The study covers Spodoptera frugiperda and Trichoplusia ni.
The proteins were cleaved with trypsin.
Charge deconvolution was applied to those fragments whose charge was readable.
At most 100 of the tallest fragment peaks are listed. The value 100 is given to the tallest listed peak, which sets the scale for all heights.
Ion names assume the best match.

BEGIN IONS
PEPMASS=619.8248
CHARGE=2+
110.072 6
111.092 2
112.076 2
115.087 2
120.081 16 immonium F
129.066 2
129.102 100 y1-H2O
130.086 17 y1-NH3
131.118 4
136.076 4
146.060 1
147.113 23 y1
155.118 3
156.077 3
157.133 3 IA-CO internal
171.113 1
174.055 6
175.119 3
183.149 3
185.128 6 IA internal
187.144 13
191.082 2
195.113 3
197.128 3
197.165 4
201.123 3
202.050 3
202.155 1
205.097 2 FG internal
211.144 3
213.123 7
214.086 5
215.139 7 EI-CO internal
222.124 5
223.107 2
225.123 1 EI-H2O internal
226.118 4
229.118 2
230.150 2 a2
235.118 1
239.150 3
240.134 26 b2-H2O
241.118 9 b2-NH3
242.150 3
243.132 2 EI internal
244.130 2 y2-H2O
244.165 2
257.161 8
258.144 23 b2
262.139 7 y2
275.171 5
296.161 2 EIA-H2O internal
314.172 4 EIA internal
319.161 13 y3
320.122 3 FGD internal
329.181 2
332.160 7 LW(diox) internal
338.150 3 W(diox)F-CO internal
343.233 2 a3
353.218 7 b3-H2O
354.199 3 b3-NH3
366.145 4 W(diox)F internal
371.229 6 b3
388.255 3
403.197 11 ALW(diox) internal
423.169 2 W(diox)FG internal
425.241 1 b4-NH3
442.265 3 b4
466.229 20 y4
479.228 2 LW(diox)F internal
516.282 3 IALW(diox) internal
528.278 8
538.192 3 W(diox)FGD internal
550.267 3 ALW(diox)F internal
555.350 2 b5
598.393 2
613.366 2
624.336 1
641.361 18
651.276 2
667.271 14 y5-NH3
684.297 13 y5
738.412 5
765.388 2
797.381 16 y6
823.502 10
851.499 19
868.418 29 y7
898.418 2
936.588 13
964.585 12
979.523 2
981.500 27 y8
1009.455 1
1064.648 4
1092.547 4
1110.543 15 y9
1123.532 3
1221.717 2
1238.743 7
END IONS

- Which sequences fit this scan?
  * KEIALW(diox)FGDK, 90%

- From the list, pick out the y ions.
  y1, y2, y3, y4, y5, y6, y7, y8 and y9.

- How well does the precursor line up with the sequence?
  Calc. m/z 619.8244, error +0.6 ppm.